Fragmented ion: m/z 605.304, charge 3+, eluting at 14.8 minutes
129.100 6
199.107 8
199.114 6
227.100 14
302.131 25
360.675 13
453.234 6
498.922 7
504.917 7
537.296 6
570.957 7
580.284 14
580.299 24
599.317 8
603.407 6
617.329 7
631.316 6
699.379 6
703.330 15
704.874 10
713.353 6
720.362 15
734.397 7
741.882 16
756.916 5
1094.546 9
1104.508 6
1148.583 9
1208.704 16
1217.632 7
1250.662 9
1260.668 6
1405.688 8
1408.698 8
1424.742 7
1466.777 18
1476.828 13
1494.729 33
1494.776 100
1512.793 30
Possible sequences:
1. [Acetyl]-SRRYDSRTTIFSPEG - low
Precursor neutral mass: 1812.890 Da
Fragment matches: y3 = 302.131, b5^2+ = 360.675, parent-H2O^3+ = 599.317, y6-H2O = 631.316, b5-NH3 = 703.330, b11-NH3^2+ = 704.874, b11^2+ = 713.353, b5 = 720.362, y10 = 1094.546, b9-NH3 = 1148.583, b10-H2O = 1260.668, b11-NH3 = 1408.698, b12-H2O = 1494.729, b12 = 1512.793

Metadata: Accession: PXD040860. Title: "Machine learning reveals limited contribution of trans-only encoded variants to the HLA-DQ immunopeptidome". The biological material was derived from Homo sapiens. Conditions of this sample: run type: fraction series; strain: IHW09075; material: HLA-homozygous B lymphoblastoid cells; medium: RPMI with 15% fetal bovine serum and sodium pyruvate; extract: HLA-DQ-bound peptides (SPVL3 antibody affinity eluate); fraction: RP-HPLC fraction 19. The peptides under study were measured in the absence of a protease digestion step. Spectra from TripleTOF 5600.